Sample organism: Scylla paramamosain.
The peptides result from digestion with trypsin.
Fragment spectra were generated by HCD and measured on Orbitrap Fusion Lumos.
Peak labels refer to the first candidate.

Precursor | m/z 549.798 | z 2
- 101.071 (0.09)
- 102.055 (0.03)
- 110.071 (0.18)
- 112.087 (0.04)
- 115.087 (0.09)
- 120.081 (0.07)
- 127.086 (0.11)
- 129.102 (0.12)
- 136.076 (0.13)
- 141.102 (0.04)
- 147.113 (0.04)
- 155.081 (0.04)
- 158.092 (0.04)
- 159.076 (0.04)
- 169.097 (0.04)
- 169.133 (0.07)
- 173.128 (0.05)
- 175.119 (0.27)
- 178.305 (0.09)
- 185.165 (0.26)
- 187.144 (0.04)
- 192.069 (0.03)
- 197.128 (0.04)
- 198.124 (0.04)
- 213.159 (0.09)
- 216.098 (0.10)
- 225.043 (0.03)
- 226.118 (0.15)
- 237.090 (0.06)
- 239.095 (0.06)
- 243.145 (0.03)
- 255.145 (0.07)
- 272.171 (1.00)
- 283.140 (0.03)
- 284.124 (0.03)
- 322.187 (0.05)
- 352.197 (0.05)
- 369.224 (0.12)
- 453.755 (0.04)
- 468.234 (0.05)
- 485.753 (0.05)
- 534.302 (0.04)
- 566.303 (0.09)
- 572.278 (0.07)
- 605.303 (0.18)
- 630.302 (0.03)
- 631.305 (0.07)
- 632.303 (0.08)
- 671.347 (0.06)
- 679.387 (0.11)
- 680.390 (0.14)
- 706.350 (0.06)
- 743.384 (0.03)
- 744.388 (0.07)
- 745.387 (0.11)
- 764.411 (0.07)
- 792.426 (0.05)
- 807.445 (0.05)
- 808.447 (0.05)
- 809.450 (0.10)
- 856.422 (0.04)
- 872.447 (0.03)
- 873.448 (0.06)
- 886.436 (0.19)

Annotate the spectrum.
175.119 y1 +R, 272.171 y2 +P, 572.278 y5 +NAD, 671.347 y6 +V, 886.436 y8 +SQ, 213.159 b2 +VI, 158.092 y1-NH3, 255.145 y2-NH3, 185.165 a2, 284.124 internal ADP, 101.071 imm Q, 112.087 imm R-NH3

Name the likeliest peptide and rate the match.
#1 VISQVNADPR: high
Probable co-eluting peptide: AGPQLNM[+15.9949]PPR, charge 2, m/z 548.78; its peaks: 226.118 b3, 369.224 y3, 630.302 y5, 743.384 y6